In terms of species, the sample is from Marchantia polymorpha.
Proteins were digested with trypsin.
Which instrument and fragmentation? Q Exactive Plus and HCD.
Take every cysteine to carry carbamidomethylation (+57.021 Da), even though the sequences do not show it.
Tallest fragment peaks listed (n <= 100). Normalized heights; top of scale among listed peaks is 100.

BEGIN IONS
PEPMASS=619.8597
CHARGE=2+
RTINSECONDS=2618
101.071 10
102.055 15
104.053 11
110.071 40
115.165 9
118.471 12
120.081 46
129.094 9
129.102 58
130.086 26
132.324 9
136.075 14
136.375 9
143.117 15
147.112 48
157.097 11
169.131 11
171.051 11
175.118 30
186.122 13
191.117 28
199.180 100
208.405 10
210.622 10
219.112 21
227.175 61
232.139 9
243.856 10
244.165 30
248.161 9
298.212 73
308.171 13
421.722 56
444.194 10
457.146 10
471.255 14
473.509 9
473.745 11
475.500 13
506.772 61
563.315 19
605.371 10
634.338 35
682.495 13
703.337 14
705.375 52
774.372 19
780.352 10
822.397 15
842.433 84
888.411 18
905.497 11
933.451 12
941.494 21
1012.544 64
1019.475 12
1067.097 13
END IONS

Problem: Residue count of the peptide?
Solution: 12 residues in total.

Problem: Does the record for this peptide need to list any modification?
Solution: No reportable modification.

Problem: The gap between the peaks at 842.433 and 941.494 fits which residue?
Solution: It works out to 99.061, which fits valine (V) (residue mass 99.068).

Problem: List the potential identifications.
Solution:
1. IIAVHAGLESTK: 0.99

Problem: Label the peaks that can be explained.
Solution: imm. E (102.055); imm. H (110.071); y1-H2O (129.102); y1-NH3 (130.086); y1 (147.112); a2 (199.180); b2 (227.175); y2 (248.161); b3 (298.212); internal AVH (308.171); y8++ (421.722); y9++ (471.255); y10++ (506.772); y11++ (563.315); b6 (605.371); y6 (634.338); y7 (705.375); y8 (842.433); y9 (941.494); y10 (1012.544)

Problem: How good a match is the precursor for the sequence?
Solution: Computed m/z 619.8588, giving +1.5 ppm error.